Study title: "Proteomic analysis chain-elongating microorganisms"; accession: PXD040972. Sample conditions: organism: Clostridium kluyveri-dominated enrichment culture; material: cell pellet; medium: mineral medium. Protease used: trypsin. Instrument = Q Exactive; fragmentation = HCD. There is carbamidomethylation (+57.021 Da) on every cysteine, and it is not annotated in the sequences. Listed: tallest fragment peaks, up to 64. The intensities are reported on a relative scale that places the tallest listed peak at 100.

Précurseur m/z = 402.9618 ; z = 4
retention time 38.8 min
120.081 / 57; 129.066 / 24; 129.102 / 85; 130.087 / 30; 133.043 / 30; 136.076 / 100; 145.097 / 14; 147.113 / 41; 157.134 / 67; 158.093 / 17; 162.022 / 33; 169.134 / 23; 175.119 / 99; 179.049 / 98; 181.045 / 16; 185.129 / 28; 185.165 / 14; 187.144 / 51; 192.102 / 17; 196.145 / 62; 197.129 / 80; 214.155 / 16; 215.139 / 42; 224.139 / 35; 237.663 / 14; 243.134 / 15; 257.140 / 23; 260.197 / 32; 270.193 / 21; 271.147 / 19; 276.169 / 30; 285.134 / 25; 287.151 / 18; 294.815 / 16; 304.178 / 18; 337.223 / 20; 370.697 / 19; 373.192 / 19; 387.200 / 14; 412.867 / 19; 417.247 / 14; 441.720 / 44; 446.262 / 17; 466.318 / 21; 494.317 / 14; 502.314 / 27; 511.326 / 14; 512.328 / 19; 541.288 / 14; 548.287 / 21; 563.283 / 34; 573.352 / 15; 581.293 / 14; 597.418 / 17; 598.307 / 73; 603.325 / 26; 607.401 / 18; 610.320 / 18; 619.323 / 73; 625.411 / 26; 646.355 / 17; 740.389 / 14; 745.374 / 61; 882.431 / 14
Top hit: QLLESGVHFGHQTR
Reliability: almost certain, 99%
Lower-ranked matches: none in contention
Formula: C70H109N23O21
Monoisotopic mass: 1607.8168 Da
Mass error: +0.8 ppm
Cleavages seen: 7 of 13
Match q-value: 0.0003
Precursor neutral mass: 1607.818 Da
Annotation:
175.119 y1
276.169 y2
541.288 y4
271.147 y4 2+
598.307 y5
745.374 y6
373.192 y6 2+
882.431 y7
441.720 y7 2+
294.815 y7 3+
563.283 y10 2+
158.093 y1-NH3
387.200 y3-NH3
224.139 b2-H2O
337.223 b3-H2O
610.320 b6-H2O
214.155 a2
120.081 F immonium